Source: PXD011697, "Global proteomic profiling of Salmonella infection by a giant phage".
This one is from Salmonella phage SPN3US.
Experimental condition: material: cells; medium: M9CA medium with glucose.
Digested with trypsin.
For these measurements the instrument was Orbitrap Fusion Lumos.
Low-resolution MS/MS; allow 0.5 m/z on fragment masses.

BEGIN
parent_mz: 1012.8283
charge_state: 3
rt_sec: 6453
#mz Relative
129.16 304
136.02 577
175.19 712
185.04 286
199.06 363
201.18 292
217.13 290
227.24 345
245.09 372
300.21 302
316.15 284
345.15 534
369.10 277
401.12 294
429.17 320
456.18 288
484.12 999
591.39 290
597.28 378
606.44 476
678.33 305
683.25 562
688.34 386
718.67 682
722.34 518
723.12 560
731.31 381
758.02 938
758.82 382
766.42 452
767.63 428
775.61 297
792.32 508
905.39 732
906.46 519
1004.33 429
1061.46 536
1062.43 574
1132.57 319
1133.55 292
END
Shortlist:
1. M[Oxidation]PALMAGHSLGEYSALVC[Carbamidomethyl]AGVINFADAVR, probability 98%
Modified residues: oxidation on M1 and carbamidomethylation on C18 | Elemental formula: C132H210N36O40S3 | Calculated mass: 3035.4667 Da | Matched intensity: 45% | Bond coverage: 14 of 28 | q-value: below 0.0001 | Neutral mass: 3035.463 Da | Residues whose order the peaks leave open: M1-P2, M5-G7, H8-E12, Y13-S14, A15-C18, F24-D26, A27-V28
What each peak is:
- Imm-Y, 136.02
- y1, 175.19
- a2, 217.13
- b2, 245.09
- b3, 316.15
- y3, 345.15
- a4, 401.12
- b4, 429.17
- b12(2+), 606.44
- y6, 678.33
- b7, 688.34
- b14(2+), 731.31
- y7, 792.32
- y8, 905.39
- y8 13C, 906.46
- y9, 1004.33
- y10, 1061.46
- y11, 1132.57